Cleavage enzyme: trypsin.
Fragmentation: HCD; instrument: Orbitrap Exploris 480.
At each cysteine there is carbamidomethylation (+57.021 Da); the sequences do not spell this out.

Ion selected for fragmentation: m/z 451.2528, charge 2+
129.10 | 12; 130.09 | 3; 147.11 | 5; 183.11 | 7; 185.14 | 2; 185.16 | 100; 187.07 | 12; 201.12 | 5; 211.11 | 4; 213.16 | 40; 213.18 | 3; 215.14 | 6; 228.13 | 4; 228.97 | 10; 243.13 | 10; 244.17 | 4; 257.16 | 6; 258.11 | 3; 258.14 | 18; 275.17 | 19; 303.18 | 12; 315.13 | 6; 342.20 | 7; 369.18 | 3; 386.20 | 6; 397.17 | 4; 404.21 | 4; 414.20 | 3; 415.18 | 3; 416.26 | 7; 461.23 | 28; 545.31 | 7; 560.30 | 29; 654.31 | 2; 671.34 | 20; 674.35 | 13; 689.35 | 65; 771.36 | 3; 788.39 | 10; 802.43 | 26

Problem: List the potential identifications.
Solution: VLEVGEQK
Certainty: high, 99%

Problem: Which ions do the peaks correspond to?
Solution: 129.10 y1-H2O; 130.09 y1-NH3; 147.11 y1; 185.16 a2; 187.07 int GE; 213.16 b2; 215.14 int LE-CO; 243.13 int LE; 257.16 y2-H2O; 258.14 y2-NH3; 275.17 y2; 315.13 int GEQ; 342.20 b3; 386.20 y3-H2O; 404.21 y3; 414.20 int VGEQ; 415.18 int EVGE; 461.23 y4; 560.30 y5; 671.34 y6-H2O; 689.35 y6; 802.43 y7

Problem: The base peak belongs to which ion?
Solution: Ion a2 is the peak at m/z 185.16: the first 2 residues (VL), charge 1+, minus CO.

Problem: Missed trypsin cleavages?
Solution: No site was missed.